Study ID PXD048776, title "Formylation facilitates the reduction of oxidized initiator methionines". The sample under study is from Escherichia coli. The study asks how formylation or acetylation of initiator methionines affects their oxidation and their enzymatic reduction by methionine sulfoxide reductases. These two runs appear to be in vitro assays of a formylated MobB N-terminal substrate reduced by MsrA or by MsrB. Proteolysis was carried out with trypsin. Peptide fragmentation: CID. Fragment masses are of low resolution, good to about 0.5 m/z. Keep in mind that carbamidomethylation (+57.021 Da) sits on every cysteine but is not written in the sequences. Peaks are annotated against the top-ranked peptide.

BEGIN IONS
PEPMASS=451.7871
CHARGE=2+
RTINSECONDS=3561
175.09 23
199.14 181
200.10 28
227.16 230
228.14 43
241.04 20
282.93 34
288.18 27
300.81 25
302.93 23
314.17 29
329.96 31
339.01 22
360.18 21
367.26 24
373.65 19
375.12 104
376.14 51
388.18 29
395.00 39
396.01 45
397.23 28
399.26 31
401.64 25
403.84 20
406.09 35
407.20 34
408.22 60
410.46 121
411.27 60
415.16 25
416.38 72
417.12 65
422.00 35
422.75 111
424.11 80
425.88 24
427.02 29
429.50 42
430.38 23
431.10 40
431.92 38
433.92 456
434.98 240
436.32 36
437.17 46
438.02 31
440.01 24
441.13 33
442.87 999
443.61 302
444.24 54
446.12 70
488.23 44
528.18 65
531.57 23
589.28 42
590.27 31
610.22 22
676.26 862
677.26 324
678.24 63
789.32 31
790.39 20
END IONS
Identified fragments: 175.09 -> y1, 288.18 -> y2, 375.12 -> y3, 488.23 -> y4, 589.28 -> y5, 676.26 -> y6, 789.32 -> y7, 227.16 -> b2, 314.17 -> b3, 415.16 -> b4, 528.18 -> b5, 199.14 -> a2, 442.87 -> p-H2O^2, 443.61 -> p-NH3^2, 677.26 -> y6 M+1, 790.39 -> y7 M+1
Likeliest peptide: ILSTLSLR, probability 99%
Chemical formula: C40H75N11O12 | Mass error: -0.0 ppm | Source protein: Mechanosensitive channel MscK (mscK, P77338) | Organism: Escherichia coli